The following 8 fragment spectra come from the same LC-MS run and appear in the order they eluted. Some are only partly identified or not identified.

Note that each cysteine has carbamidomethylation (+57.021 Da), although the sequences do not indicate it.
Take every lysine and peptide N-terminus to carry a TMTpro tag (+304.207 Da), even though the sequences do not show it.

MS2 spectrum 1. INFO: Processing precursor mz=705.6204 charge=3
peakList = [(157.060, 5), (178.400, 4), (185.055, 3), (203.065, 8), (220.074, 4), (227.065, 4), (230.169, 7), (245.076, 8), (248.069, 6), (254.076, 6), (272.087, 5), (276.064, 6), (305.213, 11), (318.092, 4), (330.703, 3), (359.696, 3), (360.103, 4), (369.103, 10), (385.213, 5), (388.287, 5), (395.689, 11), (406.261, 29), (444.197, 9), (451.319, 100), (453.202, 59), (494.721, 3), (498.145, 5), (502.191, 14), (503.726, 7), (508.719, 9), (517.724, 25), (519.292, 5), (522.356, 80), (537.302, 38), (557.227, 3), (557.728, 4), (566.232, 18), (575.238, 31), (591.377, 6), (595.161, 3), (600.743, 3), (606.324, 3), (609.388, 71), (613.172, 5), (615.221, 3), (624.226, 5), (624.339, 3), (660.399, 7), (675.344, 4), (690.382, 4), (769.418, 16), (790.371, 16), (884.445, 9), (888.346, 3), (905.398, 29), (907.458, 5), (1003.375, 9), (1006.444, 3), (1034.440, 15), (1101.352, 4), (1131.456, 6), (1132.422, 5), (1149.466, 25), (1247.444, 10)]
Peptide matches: {"TMS[+79.9663]S[+79.9663]DDEDCSAK selected as M+1": 0.99}
Chemical formula: C65[13C]14H132N16[15N]4O38P2S2; Intensity explained: 52%; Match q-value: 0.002; Stretches of unproven order: S3-D6
Annotated peaks: 451.319 [y1+], 522.356 [y2+], 609.388 [y3+], 537.302 [b2+], 406.261 [b1+], 769.418 [y4+], 305.213 [cleaved tag], 1247.444 [b8-H3PO4+], 1003.375 [b6-H3PO4+], 884.445 [y5+], 245.076 [int(DE)], 591.377 [y3-H2O+], 276.064 [int(DC)], 248.069 [int(CS)], 1132.422 [b7-H3PO4+], 385.213 [y4++], 519.292 [b2-H2O+], 360.103 [int(DDE)], 1101.352 [b6+], 220.074 [int(CS-CO)], 227.065 [int(DE-H2O)], 606.324 [b3-H3PO4+], 888.346 [b5-H3PO4+]

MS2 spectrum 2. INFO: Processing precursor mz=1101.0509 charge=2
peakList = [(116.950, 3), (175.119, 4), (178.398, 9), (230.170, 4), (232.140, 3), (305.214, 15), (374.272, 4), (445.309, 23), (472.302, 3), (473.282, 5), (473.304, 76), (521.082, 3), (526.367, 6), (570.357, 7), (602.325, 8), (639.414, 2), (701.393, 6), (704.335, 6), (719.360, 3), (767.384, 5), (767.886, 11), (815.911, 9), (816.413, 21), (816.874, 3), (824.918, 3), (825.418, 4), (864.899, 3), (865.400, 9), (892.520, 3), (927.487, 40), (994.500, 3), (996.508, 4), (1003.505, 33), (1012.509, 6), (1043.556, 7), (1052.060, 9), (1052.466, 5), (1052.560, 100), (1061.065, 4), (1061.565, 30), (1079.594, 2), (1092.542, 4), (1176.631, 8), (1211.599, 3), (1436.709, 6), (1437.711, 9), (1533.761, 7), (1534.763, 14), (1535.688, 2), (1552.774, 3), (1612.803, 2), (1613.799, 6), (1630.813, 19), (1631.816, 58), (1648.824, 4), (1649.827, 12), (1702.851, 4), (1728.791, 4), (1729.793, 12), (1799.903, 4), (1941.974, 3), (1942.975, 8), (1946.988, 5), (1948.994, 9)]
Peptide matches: {"PAPPPQSQS[+79.9663]PEVEQLGR": 0.95}
Chemical formula: C86[13C]7H151N24[15N]2O33P; Intensity explained: 37%; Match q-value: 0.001; Stretches of unproven order: P1-A2, P4-Q6, S7-S9, P10-E11, Q14-L15
Annotated peaks: 473.304 [b2+], 927.487 [y8+], 445.309 [a2+], 305.214 [cleaved tag], 1437.711 [y13-H3PO4+ 13C], 1052.060 [precursor-H3PO4++], 815.911 [y15-H3PO4++], 1176.631 [b9-H3PO4+], 602.325 [y5+], 1533.761 [y14-H3PO4+], 570.357 [b3+], 701.393 [y6+], 1436.709 [y13-H3PO4+], 767.384 [y14-H3PO4++], 473.282 [y4+], 1092.542 [precursor-NH3++], 175.119 [y1+], 374.272 [a1+], 996.508 [y9-H3PO4+], 1211.599 [y11-H3PO4+], 232.140 [y2+], 892.520 [b6+], 864.899 [y15++]

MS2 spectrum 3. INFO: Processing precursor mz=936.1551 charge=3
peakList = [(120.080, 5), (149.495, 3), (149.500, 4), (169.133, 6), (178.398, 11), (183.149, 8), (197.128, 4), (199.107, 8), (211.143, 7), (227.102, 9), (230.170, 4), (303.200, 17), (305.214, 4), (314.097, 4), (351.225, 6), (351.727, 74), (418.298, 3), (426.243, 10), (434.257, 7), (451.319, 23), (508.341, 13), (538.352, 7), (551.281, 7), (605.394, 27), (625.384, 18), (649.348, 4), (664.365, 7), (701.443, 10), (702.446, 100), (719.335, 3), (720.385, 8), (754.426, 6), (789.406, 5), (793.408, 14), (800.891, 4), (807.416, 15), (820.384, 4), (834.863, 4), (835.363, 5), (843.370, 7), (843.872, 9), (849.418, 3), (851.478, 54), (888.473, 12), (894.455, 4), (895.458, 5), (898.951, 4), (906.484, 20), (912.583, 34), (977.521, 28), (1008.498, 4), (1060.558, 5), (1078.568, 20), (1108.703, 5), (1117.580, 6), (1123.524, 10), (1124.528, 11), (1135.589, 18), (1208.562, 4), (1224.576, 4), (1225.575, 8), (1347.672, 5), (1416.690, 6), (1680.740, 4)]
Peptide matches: {"EGGTASVATGPDS[+79.9663]PSPVPLPPGK": 0.70, "EGGTASVATGPDSPS[+79.9663]PVPLPPGK": 0.30}
The peaks do not settle the modification site.
Annotated peaks (top candidate): 702.446 [y4+], 351.727 [y4++], 912.583 [y6+], 977.521 [b8+], 605.394 [y3+], 451.319 [y1+], 1078.568 [b9+], 906.484 [b7+], 1135.589 [b10+], 303.200 [y3++], 807.416 [b6+], 508.341 [y2+], 888.473 [b7-H2O+], 720.385 [b5+], 183.149 [int(PL-CO)], 434.257 [b1+], 211.143 [int(PL)], 1117.580 [b10-H2O+], 1416.690 [b13-H3PO4+], 169.133 [int(PV-CO)], 1108.703 [y8+], 1060.558 [b9-H2O+], 1347.672 [b12+], 789.406 [b6-H2O+], 1680.740 [b15-H2O+], 197.128 [int(PV)], 305.214 [cleaved tag], 649.348 [b4+]

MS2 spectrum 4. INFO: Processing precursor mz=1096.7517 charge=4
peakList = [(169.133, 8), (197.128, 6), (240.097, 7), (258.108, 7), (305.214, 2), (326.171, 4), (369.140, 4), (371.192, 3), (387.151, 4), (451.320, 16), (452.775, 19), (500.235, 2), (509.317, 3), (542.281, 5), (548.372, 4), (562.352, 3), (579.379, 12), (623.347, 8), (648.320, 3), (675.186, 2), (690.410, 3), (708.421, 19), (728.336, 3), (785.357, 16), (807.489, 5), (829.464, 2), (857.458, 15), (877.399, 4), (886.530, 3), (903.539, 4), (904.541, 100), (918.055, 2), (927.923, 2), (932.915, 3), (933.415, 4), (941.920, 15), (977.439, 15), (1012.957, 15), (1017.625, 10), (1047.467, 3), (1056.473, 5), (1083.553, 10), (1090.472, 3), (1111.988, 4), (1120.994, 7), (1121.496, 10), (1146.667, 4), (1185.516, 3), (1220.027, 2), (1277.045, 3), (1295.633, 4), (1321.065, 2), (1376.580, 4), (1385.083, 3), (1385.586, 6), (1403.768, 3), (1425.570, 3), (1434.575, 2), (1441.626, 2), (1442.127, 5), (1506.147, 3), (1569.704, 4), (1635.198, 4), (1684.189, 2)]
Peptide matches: {"NGFPHPEPDCNPSEAASEES[+79.9663]NSEIEQEIPVEQK selected as M+1": 0.75, "NGFPHPEPDCNPSEAASEESNS[+79.9663]EIEQEIPVEQK selected as M+1": 0.10, "NGFPHPEPDCNPSEAASEES[+79.9663]N[+0.9840]SEIEQEIPVEQK": 0.05, "NGFPHPEPDCNPSEAAS[+79.9663]EESNSEIEQEIPVEQK selected as M+1": 0.05}
Annotated peaks (top candidate): 904.541 [y5+], 708.421 [y3+], 452.775 [y5++], 785.357 [b11++], 451.320 [y1+], 1012.957 [b16++], 857.458 [b5+], 941.920 [b14++], 977.439 [b15++], 579.379 [y2+], 1121.496 [b18++ 13C], 1083.553 [b7+], 1017.625 [y6+], 169.133 [int(PV-CO)], 623.347 [b3+], 240.097 [int(EQ-H2O)], 258.108 [int(EQ)], 1120.994 [b18++], 1385.586 [b23-H3PO4++ 13C], 197.128 [int(PV)], 1056.473 [b17++], 1442.127 [b24-H3PO4++ 13C], 807.489 [y4+], 542.281 [b7++], 1569.704 [b11+], 933.415 [b14-NH3++], 326.171 [int(PVE)], 1146.667 [y7+], 1111.988 [b18-H2O++], 1295.633 [b9+], 877.399 [b13++], 387.151 [int(EQE)], 369.140 [int(EQE-H2O)], 1185.516 [b19++], 932.915 [b14-H2O++], 371.192 [int(IEQ)], 1425.570 [b23-NH3++], 728.336 [b10++], 562.352 [y2-NH3+], 1385.083 [b23-H3PO4++], 509.317 [y6++], 690.410 [y3-H2O+], 648.320 [b9++], 1506.147 [b25-H3PO4++], 886.530 [y5-H2O+], 1403.768 [y9+], 1047.467 [b17-H2O++], 1277.045 [b21-H3PO4++], 829.464 [a5+], 500.235 [int(EIEQ)], 1220.027 [b20-H3PO4++], 1441.626 [b24-H3PO4++], 305.214 [cleaved tag]

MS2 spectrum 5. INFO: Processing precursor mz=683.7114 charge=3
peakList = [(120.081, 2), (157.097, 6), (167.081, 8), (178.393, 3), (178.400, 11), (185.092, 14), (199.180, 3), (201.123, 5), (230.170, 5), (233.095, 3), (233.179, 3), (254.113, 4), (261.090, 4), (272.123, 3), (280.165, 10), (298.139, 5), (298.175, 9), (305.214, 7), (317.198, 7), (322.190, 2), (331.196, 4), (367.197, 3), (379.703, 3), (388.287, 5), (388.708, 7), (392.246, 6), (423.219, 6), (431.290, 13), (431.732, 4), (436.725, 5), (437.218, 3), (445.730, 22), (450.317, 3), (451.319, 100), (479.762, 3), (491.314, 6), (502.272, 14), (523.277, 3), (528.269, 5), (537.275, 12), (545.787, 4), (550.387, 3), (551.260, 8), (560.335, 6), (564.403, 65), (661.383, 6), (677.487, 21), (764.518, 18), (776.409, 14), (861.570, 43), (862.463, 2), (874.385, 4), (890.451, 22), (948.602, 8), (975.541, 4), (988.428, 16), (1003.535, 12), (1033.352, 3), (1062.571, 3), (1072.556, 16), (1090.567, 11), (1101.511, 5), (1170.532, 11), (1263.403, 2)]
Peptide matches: {"SVS[+79.9663]TDNLSPSLLK": 0.90, "SVST[+79.9663]DNLSPSLLK": 0.10}
The peaks do not settle the modification site.
Chemical formula: C74[13C]14H152N17[15N]4O31P; Intensity explained: 70%; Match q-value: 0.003; Stretches of unproven order: S3-D5
Annotated peaks (top candidate): 451.319 [y1+], 564.403 [y2+], 861.570 [y5+], 890.451 [b6-H3PO4+], 677.487 [y3+], 764.518 [y4+], 988.428 [b6+], 776.409 [b5-H3PO4+], 185.092 [int(SP)], 431.290 [y5++], 1003.535 [b7-H3PO4+], 1090.567 [b8-H3PO4+], 1170.532 [b8-H2O+], 280.165 [int(LSP-H2O)], 298.175 [int(LSP)], 167.081 [int(SP-H2O)], 948.602 [y6+], 305.214 [cleaved tag], 491.314 [b2+], 661.383 [b4-H3PO4+], 392.246 [b1+], 157.097 [int(SP-CO)], 560.335 [b3-H3PO4+], 1101.511 [b7+], 201.123 [int(LS)], 254.113 [int(SPS-H2O)], 874.385 [b5+], 272.123 [int(SPS)]

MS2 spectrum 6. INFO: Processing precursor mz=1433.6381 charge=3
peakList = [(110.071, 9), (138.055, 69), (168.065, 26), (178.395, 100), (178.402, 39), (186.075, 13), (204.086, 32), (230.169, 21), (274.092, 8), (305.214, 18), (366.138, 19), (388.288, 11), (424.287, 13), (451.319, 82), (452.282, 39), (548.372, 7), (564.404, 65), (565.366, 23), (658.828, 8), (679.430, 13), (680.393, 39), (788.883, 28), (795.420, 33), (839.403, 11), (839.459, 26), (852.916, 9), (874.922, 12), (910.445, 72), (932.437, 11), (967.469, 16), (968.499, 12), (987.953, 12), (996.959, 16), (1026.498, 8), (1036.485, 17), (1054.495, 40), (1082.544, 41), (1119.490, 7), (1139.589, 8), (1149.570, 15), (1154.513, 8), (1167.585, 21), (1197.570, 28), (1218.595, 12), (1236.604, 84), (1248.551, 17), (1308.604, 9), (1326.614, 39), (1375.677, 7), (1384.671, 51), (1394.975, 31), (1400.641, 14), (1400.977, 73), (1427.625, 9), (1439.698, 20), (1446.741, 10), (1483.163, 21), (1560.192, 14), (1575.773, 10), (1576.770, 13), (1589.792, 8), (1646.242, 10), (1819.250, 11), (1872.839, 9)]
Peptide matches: {"FLDDDGSIS[+79.9663]PIEESTAEDEDATHLEDNECDIK selected as M+1": 0.98}
Chemical formula: C164[13C]14H276N39[15N]4O75PS; Intensity explained: 65%; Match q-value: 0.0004; Stretches of unproven order: S9-E13, S14-T15, A16-D18
Annotated peaks: 1236.604 [b9-H3PO4+], 451.319 [y1+], 1400.977 [precursor-H3PO4+++ 13C], 910.445 [b5+], 564.404 [y2+], 1082.544 [y6+], 1054.495 [b7+], 680.393 [b3+], 452.282 [b1+], 1326.614 [y8+], 795.420 [b4+], 1197.570 [y7+], 788.883 [y10++], 839.459 [y4+], 565.366 [b2+], 1167.585 [b8+], 1439.698 [y9+], 305.214 [cleaved tag], 1248.551 [y19++], 1036.485 [b7-H2O+], 967.469 [b6+], 996.959 [y14++], 1149.570 [b8-H2O+], 1400.641 [precursor-H3PO4+++], 424.287 [a1+], 679.430 [y3+], 1576.770 [y10+], 968.499 [y5+], 987.953 [y14-H2O++], 874.922 [y12++], 839.403 [y11++], 932.437 [y13++], 1575.773 [b12-H3PO4+], 1446.741 [b11-H3PO4+], 1427.625 [precursor-NH3+++], 110.071 [H immonium], 1308.604 [y8-H2O+], 1026.498 [a7+], 1139.589 [a8+], 1154.513 [y17++]

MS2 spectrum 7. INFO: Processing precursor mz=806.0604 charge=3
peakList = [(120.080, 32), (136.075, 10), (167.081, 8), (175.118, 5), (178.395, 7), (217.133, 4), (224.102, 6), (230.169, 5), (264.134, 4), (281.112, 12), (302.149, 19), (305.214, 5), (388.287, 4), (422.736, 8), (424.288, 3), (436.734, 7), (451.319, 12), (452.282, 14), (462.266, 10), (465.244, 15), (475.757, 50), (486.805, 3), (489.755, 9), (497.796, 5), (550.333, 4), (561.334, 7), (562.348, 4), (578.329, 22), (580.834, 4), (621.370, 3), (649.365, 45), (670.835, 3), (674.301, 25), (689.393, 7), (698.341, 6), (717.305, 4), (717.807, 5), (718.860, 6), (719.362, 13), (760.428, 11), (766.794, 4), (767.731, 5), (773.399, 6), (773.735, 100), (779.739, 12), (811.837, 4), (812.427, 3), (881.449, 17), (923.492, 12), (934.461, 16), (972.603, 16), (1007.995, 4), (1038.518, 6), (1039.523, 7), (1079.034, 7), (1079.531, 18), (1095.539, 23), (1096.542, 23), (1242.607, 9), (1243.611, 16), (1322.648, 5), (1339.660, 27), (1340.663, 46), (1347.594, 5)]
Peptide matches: {"CIAYS[+79.9663]PPFGDYAQVSSLR selected as M+1": 0.90}
Chemical formula: C99[13C]7H161N24[15N]2O34PS; Intensity explained: 49%; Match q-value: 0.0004; Stretches of unproven order: S15-L17
Annotated peaks: 1340.663 [y12+ 13C], 649.365 [b3+], 120.080 [F immonium], 1339.660 [y12+], 1096.542 [y10+ 13C], 1095.539 [y10+], 578.329 [b2+], 302.149 [int(PFG)], 881.449 [b5-H3PO4+], 1243.611 [y11+ 13C], 465.244 [b1+], 719.362 [y13++ 13C], 923.492 [y8+], 760.428 [y7+], 462.266 [y4+], 136.075 [Y immonium], 1242.607 [y11+], 689.393 [y6+], 561.334 [y5+], 1039.523 [y9+ 13C], 1038.518 [y9+], 718.860 [y13++], 175.118 [y1+], 305.214 [cleaved tag], 550.333 [a2+], 621.370 [a3+], 812.427 [b4+]

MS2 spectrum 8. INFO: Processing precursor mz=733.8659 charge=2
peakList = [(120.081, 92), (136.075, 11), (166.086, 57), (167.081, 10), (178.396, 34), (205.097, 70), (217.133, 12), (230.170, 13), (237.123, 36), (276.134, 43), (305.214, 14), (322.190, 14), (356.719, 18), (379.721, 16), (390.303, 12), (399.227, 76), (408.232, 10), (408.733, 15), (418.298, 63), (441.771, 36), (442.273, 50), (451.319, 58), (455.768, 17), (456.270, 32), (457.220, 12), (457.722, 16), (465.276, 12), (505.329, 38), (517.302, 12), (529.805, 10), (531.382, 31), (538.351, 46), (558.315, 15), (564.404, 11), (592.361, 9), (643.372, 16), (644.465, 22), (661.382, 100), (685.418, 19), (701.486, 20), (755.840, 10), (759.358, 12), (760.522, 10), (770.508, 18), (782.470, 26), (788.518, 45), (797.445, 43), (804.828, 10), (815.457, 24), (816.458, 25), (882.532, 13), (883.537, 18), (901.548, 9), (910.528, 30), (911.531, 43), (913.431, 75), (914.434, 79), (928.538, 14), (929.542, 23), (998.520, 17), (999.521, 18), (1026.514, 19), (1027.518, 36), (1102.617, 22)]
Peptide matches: {"LSSS[+79.9663]PGLFGAF": 0.98}
Chemical formula: C59[13C]7H101N12[15N]2O21P; Intensity explained: 41%; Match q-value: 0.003; Specificity: one end was not made by the enzyme; Stretches of unproven order: P5-G6, F8-G9
Annotated peaks: 661.382 [b4-H3PO4+], 120.081 [F immonium], 914.434 [b6+ 13C], 913.431 [b6+], 418.298 [b1+], 166.086 [y1+], 276.134 [y3-H2O+], 505.329 [b2+], 237.123 [y2+], 816.458 [b6-H3PO4+ 13C], 815.457 [b6-H3PO4+], 1026.514 [b7+], 999.521 [a7+ 13C], 998.520 [a7+], 305.214 [cleaved tag], 928.538 [b7-H3PO4+], 759.358 [b4+], 390.303 [a1+], 592.361 [b3+]

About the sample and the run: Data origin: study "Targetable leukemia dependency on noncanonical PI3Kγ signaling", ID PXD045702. The sample analysed here came from Homo sapiens. The study examines the dependency of acute leukemia cells on noncanonical PI3Kγ signaling, including PAK1 as a substrate, and the effects of the PI3Kγ inhibitor eganelisib. These runs are two injections of one TMTpro-18plex multiplexed phosphopeptide-enriched sample, so the conditions are mixed within each run. Protein cleavage by trypsin. Fragment spectra were generated by HCD and measured on Orbitrap Fusion Lumos.